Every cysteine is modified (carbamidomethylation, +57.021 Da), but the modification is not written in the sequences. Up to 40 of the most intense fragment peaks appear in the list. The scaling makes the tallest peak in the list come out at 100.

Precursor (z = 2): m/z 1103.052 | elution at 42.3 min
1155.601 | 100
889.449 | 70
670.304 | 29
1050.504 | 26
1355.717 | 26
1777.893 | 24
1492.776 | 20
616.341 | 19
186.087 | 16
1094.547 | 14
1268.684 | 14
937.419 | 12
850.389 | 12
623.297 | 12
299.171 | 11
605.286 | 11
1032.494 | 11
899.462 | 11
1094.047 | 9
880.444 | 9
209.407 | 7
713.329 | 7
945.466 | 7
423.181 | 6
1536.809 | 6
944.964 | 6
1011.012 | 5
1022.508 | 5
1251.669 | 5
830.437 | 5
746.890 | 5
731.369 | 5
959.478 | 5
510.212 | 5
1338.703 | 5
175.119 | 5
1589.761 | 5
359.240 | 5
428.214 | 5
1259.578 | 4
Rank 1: GQLEPGMHSIPVEVDQEIAR [secure, 99%]
PTMs: none
Molecular formula: C94H153N27O32S
Monoisotopic mass: 2204.0896 Da
Matched intensity: 86%
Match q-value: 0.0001
Precursor neutral mass: 2204.089 Da
Peak annotations: 1155.601 y10; 889.449 y16^2+; 1050.504 b10; 1355.717 y12; 1777.893 y16; 1492.776 y13; 616.341 y5; 186.087 b2; 1094.547 precursor-NH3^2+; 1268.684 y11; 937.419 b9; 850.389 b8; 623.297 internal-PGMHSI; 299.171 b3; 1032.494 b10-H2O; 1094.047 precursor-H2O^2+; 880.444 y16-H2O^2+; 713.329 b7; 945.466 y17-NH3^2+; 423.181 internal-PGMH; 944.964 y17-H2O^2+; 1022.508 a10; 1251.669 y11-NH3; 830.437 y7; 746.890 y13^2+; 731.369 y6; 959.478 y8; 510.212 internal-PGMHS; 175.119 y1; 1589.761 b15; 359.240 y3; 428.214 b4

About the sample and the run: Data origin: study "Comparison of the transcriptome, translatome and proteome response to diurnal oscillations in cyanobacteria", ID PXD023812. The sample comes from Synechocystis sp. PCC 6803 substr. GT-I. Recorded for this sample: strain: PCC 6803 substrain GT-I; material: cells; medium: BG-11; setting: turbidostat photobioreactor, artificial day-night light regime, 7% CO2. Protease: trypsin. Instrument and fragmentation method: Q Exactive HF, HCD.